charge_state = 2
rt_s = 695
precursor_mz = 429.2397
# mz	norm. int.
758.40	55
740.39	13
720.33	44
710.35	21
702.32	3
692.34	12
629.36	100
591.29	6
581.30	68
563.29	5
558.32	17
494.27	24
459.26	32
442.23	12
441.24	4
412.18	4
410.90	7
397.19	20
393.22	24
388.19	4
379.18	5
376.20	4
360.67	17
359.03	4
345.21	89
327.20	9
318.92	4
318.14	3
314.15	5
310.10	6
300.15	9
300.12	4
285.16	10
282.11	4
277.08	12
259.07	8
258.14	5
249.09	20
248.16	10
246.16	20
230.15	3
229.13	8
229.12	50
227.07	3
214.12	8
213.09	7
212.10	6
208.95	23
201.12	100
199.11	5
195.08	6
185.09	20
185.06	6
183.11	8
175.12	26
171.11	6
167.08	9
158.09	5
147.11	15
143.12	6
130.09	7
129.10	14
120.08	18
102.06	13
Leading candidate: VEAVNPTK (prob. 99%)
Neutral mass: 856.465 Da
Order not fixed by the main ion series: none
Matched peaks: y1 (147.11) | y2 (248.16) | y3 (345.21) | y4 (459.26) | y5 (558.32) | y6 (629.36) | y7 (758.40) | b2 (229.12) | b3 (300.15) | y1-H2O (129.10) | y1-NH3 (130.09) | y2-H2O (230.15) | y3-H2O (327.20) | y4-H2O (441.24) | y4-NH3 (442.23) | y7-H2O (740.39) | a2 (201.12) | internal-AV-CO (143.12) | internal-AV (171.11) | internal-PT (199.11) | internal-NP (212.10) | internal-VN (214.12) | internal-AVN (285.16) | immonium E (102.06)

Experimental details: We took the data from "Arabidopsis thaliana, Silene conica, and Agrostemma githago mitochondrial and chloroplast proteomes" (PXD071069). Conditions of this sample: organism: Arabidopsis thaliana; strain: Col-0; material: purified chloroplasts from rosette leaves; time: about 9 weeks after sowing; medium: potting mix, short day (10 h light); extract: PreOmics iST lysis, S-trap tryptic digest. Cleavage enzyme: trypsin. Mass spectrometer: Q Exactive HF. Fragmentation method: HCD.